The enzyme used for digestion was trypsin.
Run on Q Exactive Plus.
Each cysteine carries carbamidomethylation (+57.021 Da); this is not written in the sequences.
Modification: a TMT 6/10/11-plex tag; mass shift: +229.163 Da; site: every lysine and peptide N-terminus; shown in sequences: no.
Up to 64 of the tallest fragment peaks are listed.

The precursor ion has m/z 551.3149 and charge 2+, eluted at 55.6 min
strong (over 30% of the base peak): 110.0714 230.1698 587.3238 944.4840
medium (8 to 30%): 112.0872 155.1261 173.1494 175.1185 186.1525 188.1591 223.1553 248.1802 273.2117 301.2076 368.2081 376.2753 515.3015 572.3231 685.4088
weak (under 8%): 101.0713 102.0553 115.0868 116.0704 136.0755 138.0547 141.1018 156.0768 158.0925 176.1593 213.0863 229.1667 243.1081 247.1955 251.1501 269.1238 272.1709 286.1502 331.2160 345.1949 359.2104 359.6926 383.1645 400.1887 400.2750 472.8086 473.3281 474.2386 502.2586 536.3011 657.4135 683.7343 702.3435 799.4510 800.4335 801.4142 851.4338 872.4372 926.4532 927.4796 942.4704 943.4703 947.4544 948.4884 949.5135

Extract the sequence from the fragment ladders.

The precursor ion at m/z 551.3149 carries charge 2+, so its neutral mass is 1100.615 Da.

The y series goes from the C-terminus, and its starting value is water plus a proton (19.018):
y1 175.1185: +156.1007 = R
y(n) 587.3238: +412.2053 = a gap of unknown composition
y(n) 702.3435: +115.0197 = D
y(n) 801.4142: +99.0707 = V
Beyond the last y ion, up to the whole peptide (MH+): 300.21 = A with the terminal +229.16

b ladder (N-terminus first), start = proton (1.007):
b1 301.2076: +300.2003 = A with the terminal +229.16
b2 400.2750: +99.0674 = V
b3 515.3015: +115.0265 = D
b4 572.3231: +57.0216 = G
b5 685.4088: +113.0857 = L/I
b6 799.4510: +114.0422 = N
Gap between the last b ion and the whole peptide (MH+, less water): 284.16 = possibly Q + R

Joining the ladders at b 799.4510 and y 175.1185: 128.06 = Q

Peptide match AVDGLNQR; calc. mass 1100.614 Da. The steps do not tell L from I, so the letters chosen there are not shown by the ladders.

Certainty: almost certain
Assignments: 101.0713 [immonium Q] | 112.0872 [immonium R-NH3] | 158.0925 [y(1)-NH3] | 175.1185 [y(1)] | 230.1698 [intact tag] | 273.2117 [a(1)] | 286.1502 [y(2)-NH3] | 301.2076 [b(1)] | 400.1887 [y(3)-NH3] | 400.2750 [b(2)] | 515.3015 [b(3)] | 572.3231 [b(4)] | 587.3238 [y(5)] | 657.4135 [a(5)] | 685.4088 [b(5)] | 702.3435 [y(6)] | 799.4510 [b(6)] | 801.4142 [y(7)]